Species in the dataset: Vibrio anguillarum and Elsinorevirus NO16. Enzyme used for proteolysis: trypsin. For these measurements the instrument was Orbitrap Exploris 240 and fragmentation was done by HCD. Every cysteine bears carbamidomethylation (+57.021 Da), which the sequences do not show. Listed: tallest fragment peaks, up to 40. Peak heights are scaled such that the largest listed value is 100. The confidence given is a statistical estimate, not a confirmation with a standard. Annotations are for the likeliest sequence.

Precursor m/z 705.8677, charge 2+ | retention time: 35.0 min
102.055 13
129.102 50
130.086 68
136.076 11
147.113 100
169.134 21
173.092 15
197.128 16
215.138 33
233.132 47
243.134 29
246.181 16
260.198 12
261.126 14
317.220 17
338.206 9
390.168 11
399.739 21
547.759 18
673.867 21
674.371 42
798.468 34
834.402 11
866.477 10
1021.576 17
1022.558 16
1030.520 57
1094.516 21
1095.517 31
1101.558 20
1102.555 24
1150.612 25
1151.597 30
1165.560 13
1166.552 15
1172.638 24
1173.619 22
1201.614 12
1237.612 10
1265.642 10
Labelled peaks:
102.055  imm. E
129.102  y1-H2O
130.086  y1-NH3
147.113  y1
197.128  b2-CH4SO
233.132  a2
246.181  y2
261.126  b2
317.220  y3
390.168  b3
673.867  prec-CH4SO(2+)
1021.576  y10
1030.520  b10-CH4SO
1094.516  b10
1101.558  b11-CH4SO
1102.555  b11-CH4SO 13C
1150.612  y11
1165.560  b11
Proposed sequence: M[+15.9949]LEGVNILADAVK, carrying a sodium ion in place of a proton (+21.982 Da) at an undetermined site, 0.40